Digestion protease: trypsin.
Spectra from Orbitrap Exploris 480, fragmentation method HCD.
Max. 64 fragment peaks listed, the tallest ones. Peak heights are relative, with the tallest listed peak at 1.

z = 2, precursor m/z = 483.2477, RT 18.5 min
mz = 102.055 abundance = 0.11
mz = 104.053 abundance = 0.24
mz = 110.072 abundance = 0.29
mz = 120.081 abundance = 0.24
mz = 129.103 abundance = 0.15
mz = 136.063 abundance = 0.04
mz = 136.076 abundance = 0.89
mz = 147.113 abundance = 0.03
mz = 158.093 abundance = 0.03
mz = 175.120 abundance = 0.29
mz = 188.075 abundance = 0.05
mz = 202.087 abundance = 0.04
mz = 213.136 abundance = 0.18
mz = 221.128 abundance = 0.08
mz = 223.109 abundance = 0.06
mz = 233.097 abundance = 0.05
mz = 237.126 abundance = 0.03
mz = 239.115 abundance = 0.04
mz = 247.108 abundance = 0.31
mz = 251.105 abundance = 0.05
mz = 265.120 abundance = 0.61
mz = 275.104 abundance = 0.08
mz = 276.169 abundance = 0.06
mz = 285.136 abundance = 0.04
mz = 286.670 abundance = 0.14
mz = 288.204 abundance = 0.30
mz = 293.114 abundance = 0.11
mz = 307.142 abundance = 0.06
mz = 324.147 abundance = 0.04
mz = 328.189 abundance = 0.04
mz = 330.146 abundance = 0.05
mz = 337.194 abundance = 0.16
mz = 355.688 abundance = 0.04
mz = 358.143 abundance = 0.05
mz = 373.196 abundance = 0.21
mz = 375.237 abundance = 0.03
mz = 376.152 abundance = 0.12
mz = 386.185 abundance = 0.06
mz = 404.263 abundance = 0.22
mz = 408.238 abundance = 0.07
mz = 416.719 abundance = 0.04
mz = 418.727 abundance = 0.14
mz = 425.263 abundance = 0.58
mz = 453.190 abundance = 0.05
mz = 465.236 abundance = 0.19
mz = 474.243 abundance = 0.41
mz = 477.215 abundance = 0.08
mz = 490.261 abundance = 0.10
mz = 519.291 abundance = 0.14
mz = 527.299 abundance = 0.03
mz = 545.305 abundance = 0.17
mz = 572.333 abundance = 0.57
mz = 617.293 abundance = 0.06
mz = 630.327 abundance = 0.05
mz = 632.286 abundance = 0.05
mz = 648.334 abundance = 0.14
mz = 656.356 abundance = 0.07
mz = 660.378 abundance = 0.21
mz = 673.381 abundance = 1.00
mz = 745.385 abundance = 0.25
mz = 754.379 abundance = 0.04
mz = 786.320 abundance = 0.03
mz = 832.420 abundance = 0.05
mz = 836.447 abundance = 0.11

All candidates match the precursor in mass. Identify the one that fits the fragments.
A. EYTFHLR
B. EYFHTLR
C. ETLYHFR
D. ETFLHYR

Pick A, EYTFHLR.

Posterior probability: 0.99
Matched peaks:
ion	m/z
a1	102.055
immonium H	110.072
immonium F	120.081
immonium Y	136.076
y1-NH3	158.093
y1	175.120
a2	265.120
b2-H2O	275.104
internal-FH	285.136
y4^2	286.670
y2	288.204
b2	293.114
y5-H2O^2	328.189
y5^2	337.194
b3-H2O	376.152
internal-TFH	386.185
y3-NH3	408.238
y6^2	418.727
y3	425.263
precursor-H2O^2	474.243
y4	572.333
y5-NH3	656.356
y5	673.381
y6	836.447
Another precursor seems to contribute: MEWHYTSYSPEDTRK (4+), giving y1 147.113, y3 404.263, y4 519.291, y5 648.334, y6 745.385, y7 832.420